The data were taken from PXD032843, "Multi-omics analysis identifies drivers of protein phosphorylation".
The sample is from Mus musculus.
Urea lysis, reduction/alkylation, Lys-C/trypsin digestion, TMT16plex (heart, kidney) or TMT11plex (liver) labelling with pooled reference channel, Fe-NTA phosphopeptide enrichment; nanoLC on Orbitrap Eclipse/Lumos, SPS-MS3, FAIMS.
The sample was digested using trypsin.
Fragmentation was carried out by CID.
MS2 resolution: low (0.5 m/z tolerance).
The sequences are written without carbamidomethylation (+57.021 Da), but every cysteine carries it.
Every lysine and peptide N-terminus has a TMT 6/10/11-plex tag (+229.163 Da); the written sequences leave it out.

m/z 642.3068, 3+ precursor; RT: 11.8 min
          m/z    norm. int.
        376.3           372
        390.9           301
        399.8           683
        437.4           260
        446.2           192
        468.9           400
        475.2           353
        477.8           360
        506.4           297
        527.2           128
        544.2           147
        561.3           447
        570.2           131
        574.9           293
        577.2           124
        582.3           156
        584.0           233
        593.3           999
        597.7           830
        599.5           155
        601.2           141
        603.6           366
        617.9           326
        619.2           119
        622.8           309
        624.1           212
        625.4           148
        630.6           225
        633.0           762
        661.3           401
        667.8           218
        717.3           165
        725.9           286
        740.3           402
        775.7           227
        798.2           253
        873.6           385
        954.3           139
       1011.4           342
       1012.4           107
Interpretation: QSHSESS[+79.9663]PDGEVK [0.70]; alternatively QSHSES[+79.9663]SPDGEVK [0.10]; alternatively QSHS[+79.9663]ESSPDGEVK [0.10]
From protein: Serine/arginine repetitive matrix protein 2 (Srrm2, Q8BTI8)
Position in protein: 845-857
Neutral mass: 1923.899 Da
Labelled peaks under the best match:
* 376.3 = y1
* 399.8 = b5²⁺
* 437.4 = y6²⁺
* 475.2 = y2
* 477.8 = b7-H3PO4²⁺
* 527.2 = b7²⁺
* 582.3 = b3
* 584.0 = b9-H3PO4²⁺
* 633.0 = b9²⁺
* 661.3 = y4
* 725.9 = b11²⁺
* 798.2 = b5
* 873.6 = y6